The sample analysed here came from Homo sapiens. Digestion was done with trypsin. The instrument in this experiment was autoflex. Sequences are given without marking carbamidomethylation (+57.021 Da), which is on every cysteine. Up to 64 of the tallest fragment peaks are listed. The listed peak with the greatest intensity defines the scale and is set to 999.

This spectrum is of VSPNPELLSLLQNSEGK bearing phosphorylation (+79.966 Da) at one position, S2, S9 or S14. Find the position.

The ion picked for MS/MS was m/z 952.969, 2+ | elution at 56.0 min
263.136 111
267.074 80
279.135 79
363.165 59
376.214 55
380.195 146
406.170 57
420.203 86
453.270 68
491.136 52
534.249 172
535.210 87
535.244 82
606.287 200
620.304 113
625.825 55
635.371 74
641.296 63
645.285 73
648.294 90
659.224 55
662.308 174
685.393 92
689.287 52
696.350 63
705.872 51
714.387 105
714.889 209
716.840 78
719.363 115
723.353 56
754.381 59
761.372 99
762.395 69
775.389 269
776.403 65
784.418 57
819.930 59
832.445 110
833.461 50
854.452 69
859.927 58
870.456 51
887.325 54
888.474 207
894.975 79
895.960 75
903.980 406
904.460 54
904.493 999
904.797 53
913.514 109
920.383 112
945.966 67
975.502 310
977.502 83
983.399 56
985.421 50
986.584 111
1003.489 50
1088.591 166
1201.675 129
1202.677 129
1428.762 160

Site assignment: S2 (VS(+79.97)PNPELLSLLQNSEGK). A modification at S2 accounts for y9 at 975.502, y10 at 1088.591 and y11 at 1201.675, whereas one at S9 does not. S2 fits y7 at 775.389, y8 at 888.474 and y9 at 975.502; the alternative, S14, fails to.

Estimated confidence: 99%
Peak assignments: precursor-H3PO4^2 at 903.98 | y9 at 975.50 | y7 at 775.39 | y8 at 888.47 | b6-H3PO4 at 606.29 | y6 at 662.31 | y5 at 534.25 | y10 at 1088.59 | b4-H3PO4 at 380.20 | y11 M+1 at 1202.68 | y11 at 1201.68 | b7-H3PO4 at 719.36 | b8-H3PO4 at 832.45 | y13^2 at 714.39 | y4 at 420.20 | b2 at 267.07 | y6-NH3 at 645.29 | y14-H2O^2 at 762.40 | y16-H3PO4^2 at 854.45 | internal PELL at 453.27 | y15^2 at 819.93 | y13-NH3^2 at 705.87 | y8-H2O at 870.46